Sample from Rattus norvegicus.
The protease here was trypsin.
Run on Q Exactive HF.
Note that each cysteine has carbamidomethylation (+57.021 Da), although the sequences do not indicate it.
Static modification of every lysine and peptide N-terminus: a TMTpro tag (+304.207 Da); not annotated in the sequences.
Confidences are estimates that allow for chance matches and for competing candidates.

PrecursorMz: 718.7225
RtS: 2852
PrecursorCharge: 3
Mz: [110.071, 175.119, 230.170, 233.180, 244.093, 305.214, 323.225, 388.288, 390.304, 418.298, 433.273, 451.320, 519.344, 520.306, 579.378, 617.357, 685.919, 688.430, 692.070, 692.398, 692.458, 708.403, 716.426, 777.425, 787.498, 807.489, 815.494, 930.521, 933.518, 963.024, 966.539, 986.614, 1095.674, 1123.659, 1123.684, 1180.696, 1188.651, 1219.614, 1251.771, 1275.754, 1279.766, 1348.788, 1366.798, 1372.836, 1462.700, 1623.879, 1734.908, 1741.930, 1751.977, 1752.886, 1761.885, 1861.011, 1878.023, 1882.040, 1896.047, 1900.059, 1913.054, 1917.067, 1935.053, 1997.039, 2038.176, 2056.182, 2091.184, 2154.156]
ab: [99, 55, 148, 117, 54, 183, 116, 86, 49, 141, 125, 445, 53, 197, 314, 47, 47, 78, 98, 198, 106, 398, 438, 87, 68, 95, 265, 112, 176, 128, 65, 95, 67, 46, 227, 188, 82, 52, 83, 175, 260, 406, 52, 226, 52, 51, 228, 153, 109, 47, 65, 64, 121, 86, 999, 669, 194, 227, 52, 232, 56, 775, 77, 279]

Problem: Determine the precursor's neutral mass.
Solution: 2153.146 Da = 3 × (m/z − 1.00728).

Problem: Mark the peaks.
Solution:
m/z 305.214: intact tag
m/z 433.273: b1
m/z 451.320: y1
m/z 520.306: b2
m/z 579.378: y2
m/z 617.357: b3
m/z 688.430: a4
m/z 692.458: y3
m/z 716.426: b4
m/z 787.498: a5
m/z 807.489: y4
m/z 815.494: b5
m/z 930.521: b6
m/z 1219.614: b9
m/z 1462.700: b11
m/z 2154.156: precursor

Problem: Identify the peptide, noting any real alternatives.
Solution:
- QSPVVN(+0.98)SSDQDIQK | secure

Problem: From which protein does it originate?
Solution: RAB11-binding protein RELCH (Relch, A0A8I5ZRA1), residues 421 to 434.

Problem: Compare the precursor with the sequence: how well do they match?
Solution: The m/z calculates to 718.7227, so the error is -0.2 ppm.